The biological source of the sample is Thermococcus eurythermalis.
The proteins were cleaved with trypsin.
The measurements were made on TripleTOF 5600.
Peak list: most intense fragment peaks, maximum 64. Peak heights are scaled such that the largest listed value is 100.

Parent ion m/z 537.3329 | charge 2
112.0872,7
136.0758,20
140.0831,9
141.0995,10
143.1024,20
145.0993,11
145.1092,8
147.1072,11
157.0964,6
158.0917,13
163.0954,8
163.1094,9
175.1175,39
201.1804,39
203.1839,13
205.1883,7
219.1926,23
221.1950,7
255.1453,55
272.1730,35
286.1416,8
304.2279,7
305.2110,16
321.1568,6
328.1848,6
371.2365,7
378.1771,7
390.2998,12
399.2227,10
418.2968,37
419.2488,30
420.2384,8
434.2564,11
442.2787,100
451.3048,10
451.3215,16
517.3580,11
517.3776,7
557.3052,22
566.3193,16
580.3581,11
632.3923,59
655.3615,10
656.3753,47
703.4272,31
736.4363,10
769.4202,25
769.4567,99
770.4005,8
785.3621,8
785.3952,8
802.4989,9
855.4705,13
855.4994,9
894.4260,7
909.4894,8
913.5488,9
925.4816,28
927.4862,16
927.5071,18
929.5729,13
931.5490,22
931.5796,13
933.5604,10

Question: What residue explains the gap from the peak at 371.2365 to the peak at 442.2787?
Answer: The residue mass of alanine (A) is 71.0371, which matches the gap of 71.0422.

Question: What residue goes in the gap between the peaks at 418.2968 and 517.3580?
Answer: Peak-to-peak difference 99.0612; matches valine (V), residue mass 99.0684.

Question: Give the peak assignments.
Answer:
- y1 +R, 175.1175
- y2 +P, 272.1730
- y3 +V, 371.2365
- y4 +A, 442.2787
- y5 +D, 557.3052
- y6 +V, 656.3753
- b1 +(itraq8)-L, 418.2968
- b2 +V, 517.3580
- b3 +D, 632.3923
- b4 +A, 703.4272
- b5 +V, 802.4989
- y1-NH3, 158.0917
- y2-NH3, 255.1453
- a1, 390.2998
- internal VDA, 286.1416
- immonium R-NH3, 112.0872
- whole tag, 305.2110

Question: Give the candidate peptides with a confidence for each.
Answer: {"(itraq8)-LVDAVPR": "99%"}

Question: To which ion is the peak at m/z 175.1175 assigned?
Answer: m/z 175.1175 is identified as y1, representing the last residue (R), charge 1+.

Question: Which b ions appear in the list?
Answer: b1, b2, b3, b4 and b5.

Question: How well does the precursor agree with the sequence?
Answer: Since the calculated m/z is 537.3347, the error works out to -3.3 ppm.